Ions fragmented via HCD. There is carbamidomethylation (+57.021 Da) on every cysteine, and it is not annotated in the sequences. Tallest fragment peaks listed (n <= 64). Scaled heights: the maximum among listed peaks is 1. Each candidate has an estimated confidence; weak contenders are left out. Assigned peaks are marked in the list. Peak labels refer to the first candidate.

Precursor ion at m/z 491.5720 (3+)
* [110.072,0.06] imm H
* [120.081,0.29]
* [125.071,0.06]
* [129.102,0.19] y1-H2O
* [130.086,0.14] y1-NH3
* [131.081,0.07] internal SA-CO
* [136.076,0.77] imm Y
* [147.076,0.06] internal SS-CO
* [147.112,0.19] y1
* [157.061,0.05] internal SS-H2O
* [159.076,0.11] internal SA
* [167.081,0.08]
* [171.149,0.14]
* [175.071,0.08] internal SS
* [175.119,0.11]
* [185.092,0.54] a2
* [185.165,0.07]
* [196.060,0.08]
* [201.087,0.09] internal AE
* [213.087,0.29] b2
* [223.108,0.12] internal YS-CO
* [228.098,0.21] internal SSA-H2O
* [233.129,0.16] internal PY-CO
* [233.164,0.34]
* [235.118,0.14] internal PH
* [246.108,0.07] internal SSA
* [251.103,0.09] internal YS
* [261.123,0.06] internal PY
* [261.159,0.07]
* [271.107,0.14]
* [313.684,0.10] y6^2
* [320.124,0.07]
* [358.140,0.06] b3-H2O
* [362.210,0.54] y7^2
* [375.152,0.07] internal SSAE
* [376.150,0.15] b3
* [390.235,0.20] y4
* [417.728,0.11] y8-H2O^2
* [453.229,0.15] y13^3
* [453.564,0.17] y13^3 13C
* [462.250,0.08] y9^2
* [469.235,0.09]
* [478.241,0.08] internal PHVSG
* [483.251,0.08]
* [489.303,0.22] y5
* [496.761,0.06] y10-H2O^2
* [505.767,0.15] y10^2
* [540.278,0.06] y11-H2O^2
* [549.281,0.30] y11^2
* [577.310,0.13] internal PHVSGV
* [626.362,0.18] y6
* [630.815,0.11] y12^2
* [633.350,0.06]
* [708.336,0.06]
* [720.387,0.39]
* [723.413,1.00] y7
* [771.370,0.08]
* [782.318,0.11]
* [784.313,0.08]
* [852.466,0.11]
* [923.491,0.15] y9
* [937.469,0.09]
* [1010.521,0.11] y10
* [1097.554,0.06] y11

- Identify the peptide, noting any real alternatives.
  DPYSSAEPHVSGVK
ID confidence: confident, 99%